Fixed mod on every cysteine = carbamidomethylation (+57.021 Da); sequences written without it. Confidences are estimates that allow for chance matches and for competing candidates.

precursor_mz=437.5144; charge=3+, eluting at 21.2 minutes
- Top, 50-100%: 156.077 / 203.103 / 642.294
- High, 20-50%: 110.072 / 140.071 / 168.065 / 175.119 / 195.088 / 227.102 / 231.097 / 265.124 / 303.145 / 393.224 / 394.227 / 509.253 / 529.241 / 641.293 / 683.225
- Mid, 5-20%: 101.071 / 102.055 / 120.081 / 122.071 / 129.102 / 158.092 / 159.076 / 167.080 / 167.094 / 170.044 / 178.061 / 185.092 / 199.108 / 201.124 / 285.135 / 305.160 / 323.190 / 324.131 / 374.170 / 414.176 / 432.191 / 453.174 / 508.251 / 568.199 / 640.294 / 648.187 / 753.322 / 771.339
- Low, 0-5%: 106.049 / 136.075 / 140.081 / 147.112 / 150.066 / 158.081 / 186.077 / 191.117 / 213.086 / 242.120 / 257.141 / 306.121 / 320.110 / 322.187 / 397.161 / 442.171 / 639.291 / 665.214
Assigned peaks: [(156.077, "y1 +H"), (303.145, "y2 +F"), (432.191, "y3 +E"), (529.241, "y4 +P"), (265.124, "y4(2+)"), (195.088, "b2 +GH"), (324.131, "b3 +E"), (453.174, "b4 +E"), (568.199, "b5 +D"), (683.225, "b6 +D"), (285.135, "y2-18"), (414.176, "y3-18"), (306.121, "b3-18"), (665.214, "b6-18"), (167.094, "a2"), (374.170, "internal PEF"), (102.055, "immonium E"), (110.072, "immonium H"), (120.081, "immonium F")]
Top candidate: GHEEDDVPEFH [0.99]
Modified residues: none
Chemical formula: C56H75N15O22
Theoretical neutral mass: 1309.5211 Da
Intensity explained: 37%
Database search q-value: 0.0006
Protein match: Fibrinogen alpha chain (LOC106578169, A0A1S3N9Y0)
Location: 468-478
Precursor neutral mass: 1309.521 Da
Termini: one end was not made by the enzyme
Stretches of unproven order: G1-H2

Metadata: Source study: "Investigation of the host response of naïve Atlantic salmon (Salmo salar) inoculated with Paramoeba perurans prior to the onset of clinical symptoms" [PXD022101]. The sample derives from Salmo salar. Conditions of this sample: material: blood serum. Digestion was done with trypsin. The measurements used Q Exactive as the mass spectrometer and HCD for fragmentation.